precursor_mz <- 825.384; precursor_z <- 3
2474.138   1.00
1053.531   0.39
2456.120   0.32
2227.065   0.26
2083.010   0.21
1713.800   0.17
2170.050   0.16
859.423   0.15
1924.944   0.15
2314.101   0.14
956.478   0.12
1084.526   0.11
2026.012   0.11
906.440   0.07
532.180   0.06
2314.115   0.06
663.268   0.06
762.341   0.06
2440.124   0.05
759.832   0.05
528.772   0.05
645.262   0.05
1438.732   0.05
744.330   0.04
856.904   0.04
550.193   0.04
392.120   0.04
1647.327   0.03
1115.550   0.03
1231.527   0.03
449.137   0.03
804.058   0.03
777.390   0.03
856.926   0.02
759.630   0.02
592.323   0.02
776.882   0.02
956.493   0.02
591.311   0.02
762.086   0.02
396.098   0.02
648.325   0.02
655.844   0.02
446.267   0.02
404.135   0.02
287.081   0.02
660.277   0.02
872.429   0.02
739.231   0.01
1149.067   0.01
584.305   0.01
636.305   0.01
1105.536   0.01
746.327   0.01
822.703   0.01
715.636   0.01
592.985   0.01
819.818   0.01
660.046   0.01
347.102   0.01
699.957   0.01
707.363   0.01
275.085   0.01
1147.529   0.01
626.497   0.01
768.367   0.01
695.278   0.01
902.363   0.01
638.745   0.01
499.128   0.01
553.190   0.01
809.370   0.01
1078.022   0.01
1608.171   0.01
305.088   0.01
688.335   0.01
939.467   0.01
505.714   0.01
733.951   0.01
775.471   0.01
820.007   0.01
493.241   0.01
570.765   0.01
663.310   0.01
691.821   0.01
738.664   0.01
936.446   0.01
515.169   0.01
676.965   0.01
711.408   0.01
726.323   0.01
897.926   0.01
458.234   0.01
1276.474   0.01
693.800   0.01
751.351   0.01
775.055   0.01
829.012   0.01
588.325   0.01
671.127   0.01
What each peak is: b3-H2O = 287.081, b3 = 305.088, b4 = 392.120, y4 = 446.267, b5 = 449.137, int(PPPNS) = 493.241, b6-H2O = 532.180, b6 = 550.193, y11++ = 591.311, b7-H2O = 645.262, y6 = 648.325, b7 = 663.268, b8-H2O = 744.330, b14++ = 759.832, b8 = 762.341, y14-NH3++ = 768.367, y14++ = 776.882, y14++ iso1 = 777.390, b16++ = 856.904, y8 = 859.423, y16-NH3++ = 897.926, y16++ = 906.440, y9-NH3 = 939.467, y9 = 956.478, y10 = 1053.531, y21-NH3++ = 1105.536, y22-NH3++ = 1149.067, b12-NH3 = 1276.474, y13 = 1438.732, y17 = 1924.944, y18 = 2026.012, y19 = 2083.010, y20 = 2170.050, y21 = 2227.065, y22 = 2314.115, prec = 2474.138
Candidates:
#1 C(+57.02)SGSGTIVC(+57.02)NEQKPPPNSDLTGR (99%)
Modifications: carbamidomethylation on C1 and carbamidomethylation on C9
Calculated mass: 2473.1326 Da
Matched intensity: 67%
Protein match: Complement component C7 (c7b, A0A6P6M1N7)
Position in protein: 119-141
Neutral mass: 2473.130 Da
Stretches of unproven order: E11-Q12, S18-D19, L20-R23

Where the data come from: Digest: trypsin. Instrument used: timsTOF Pro.